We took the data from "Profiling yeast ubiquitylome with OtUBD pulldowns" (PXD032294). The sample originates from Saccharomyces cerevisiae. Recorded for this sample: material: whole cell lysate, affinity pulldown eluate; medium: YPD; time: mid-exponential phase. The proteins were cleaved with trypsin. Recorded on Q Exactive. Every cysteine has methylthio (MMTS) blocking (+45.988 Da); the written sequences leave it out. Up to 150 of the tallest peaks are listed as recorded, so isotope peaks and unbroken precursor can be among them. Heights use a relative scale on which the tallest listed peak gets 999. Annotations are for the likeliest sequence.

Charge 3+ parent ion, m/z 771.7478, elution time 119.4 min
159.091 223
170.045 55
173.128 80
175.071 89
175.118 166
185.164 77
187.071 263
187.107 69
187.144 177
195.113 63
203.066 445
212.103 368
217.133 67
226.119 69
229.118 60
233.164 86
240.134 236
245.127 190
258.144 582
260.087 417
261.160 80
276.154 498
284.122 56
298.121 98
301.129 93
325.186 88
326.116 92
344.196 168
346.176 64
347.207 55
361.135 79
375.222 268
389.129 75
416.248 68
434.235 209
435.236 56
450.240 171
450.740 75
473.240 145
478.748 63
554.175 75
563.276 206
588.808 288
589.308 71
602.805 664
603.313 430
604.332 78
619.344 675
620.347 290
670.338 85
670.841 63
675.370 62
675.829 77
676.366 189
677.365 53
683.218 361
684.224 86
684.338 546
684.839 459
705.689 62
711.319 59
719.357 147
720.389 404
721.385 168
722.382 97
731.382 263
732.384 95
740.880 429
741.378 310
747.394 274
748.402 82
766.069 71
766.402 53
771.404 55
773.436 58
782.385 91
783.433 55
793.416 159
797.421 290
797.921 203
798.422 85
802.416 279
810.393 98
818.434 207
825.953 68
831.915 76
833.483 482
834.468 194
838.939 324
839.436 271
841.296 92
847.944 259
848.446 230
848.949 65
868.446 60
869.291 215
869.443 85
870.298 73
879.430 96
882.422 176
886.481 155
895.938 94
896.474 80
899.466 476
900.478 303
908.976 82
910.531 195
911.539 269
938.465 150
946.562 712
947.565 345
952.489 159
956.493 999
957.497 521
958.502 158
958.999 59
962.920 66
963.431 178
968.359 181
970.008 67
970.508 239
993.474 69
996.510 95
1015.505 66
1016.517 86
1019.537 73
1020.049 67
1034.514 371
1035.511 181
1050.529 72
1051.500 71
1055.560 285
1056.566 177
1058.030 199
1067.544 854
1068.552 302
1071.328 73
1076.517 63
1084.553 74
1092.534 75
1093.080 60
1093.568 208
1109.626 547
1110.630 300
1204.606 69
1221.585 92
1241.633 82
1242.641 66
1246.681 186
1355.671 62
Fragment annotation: y2 = 276.154, y3 = 375.222, y5 = 619.344, y6 = 720.389, y7 = 833.483, y8 = 946.562, y9 = 1109.626, y10 = 1246.681, y19^2 = 1093.080, b8 = 868.446, b9 = 996.510, b10 = 1067.544, b11 = 1204.606, b11^2 = 602.805, b12^2 = 684.338, b13^2 = 740.880, b14^2 = 797.421, b15^2 = 847.944, b16^2 = 896.474, b17^2 = 970.008, b18^2 = 1019.537, y2-H2O = 258.144, y15-H2O^2 = 899.466, y18-H2O^2 = 1055.560, y19-NH3^2 = 1084.553, b10-NH3 = 1050.529, b12-NH3^2 = 675.829, b15-H2O^2 = 838.939, p-NH3^3 = 766.069, PN internal = 212.103, PF-CO internal = 217.133, VE internal = 229.118, PF internal = 245.127, HY internal = 301.129, PFV internal = 344.196, TPF internal = 346.176, PFVE internal = 473.240, y5 iso1 = 620.347, b12^2 iso1 = 684.839, b13^2 iso1 = 741.378, p-NH3^3 iso1 = 766.402, b14^2 iso1 = 797.921, b14^2 iso2 = 798.422, b15-H2O^2 iso1 = 839.436, b15^2 iso1 = 848.446, b15^2 iso2 = 848.949, y8 iso1 = 947.565, b10 iso1 = 1068.552, y9 iso1 = 1110.630
Interpretation: KGPNTIQEQAHYIITPFVEK (0.99)
Modifications: none
Chemical formula: C106H165N27O31
Calculated mass: 2312.2165 Da
Mass error: +2.2 ppm
Explained intensity: 47%
Backbone bonds with an ion: 12 of 19
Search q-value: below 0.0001
Protein: Midasin (MDN1, Q12019)
Organism: Saccharomyces cerevisiae
Stretches of unproven order: G2-E8, E19-K20